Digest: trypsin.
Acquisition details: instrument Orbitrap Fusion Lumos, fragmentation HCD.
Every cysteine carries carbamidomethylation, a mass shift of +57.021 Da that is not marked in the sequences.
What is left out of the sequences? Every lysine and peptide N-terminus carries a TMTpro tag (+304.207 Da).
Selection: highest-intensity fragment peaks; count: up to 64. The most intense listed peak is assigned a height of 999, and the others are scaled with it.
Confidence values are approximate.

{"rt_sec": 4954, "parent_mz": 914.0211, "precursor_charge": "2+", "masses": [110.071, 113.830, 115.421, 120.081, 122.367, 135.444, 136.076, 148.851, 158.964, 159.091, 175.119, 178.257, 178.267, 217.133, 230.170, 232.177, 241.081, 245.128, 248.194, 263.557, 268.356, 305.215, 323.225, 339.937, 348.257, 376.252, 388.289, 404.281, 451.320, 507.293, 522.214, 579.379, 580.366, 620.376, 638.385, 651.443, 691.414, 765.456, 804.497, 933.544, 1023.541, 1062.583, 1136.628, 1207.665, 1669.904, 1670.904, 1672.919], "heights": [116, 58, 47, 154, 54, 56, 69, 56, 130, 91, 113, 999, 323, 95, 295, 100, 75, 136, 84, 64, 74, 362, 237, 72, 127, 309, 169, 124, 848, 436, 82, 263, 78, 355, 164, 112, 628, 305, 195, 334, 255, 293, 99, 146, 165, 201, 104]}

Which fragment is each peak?
451.320 y1+, 579.379 y2+, 765.456 y3+, 1023.541 y5+, 1136.628 y6+, 1207.665 y7+, 376.252 b1+, 507.293 b2+, 620.376 b3+, 691.414 b4+, 804.497 b5+, 933.544 b6+, 1062.583 b7+, 348.257 a1+, 159.091 imm(W), 305.215 cleaved tag

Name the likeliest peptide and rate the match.
AMLAIEEWQK
Confidence: 99%
Could also be: n/a

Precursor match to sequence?
Against the calculated m/z of 914.0201, the error is +1.0 ppm.